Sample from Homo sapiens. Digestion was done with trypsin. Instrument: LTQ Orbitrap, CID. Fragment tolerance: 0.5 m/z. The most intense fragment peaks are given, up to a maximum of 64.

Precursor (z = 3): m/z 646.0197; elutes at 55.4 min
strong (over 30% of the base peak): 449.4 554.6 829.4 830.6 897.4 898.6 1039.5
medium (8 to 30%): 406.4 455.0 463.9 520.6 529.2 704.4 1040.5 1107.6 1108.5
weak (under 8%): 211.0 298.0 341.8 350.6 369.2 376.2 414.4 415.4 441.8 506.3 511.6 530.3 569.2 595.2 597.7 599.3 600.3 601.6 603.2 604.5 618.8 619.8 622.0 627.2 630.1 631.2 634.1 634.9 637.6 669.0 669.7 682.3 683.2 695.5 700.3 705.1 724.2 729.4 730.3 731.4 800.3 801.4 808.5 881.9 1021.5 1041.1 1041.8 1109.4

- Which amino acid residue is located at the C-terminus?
  It is arginine (R).

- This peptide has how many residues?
  It has 16 residues.

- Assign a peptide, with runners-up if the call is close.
  [TMT6plex]-ALGQTEPLPAEAPWAR (prob. 99%)

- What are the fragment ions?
  449.4 (y8^2), 463.9 (b7^2), 520.6 (b8^2), 529.2 (y4), 530.3 (y4 M+1), 554.6 (y10^2), 599.3 (b4), 600.3 (y5), 604.5 (b10^2), 618.8 (y11^2), 669.7 (y12^2), 682.3 (b5-18), 700.3 (b5), 704.4 (b12^2), 729.4 (y6), 730.3 (y6 M+1), 829.4 (b6), 897.4 (y8), 1039.5 (b8), 1040.5 (b8 M+1), 1107.6 (y10)